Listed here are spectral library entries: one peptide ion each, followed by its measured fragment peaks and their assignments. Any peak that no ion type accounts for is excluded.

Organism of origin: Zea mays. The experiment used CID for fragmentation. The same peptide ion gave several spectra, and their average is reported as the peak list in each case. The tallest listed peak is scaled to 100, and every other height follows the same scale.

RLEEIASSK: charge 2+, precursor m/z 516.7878
	321.172   21 [y3+]
	392.210   16 [y4+]
	505.296   11 [y5+]
	507.781   39 [precursor-H2O++]
	528.271   100 [b4+]
	641.352   47 [b5+]
	712.389   80 [b6+]
	799.416   59 [b7+]
	869.419   10 [b8-NH3+]
	886.449   47 [b8+]
	887.465   12 [b8+ 13C]
Certainty: 99%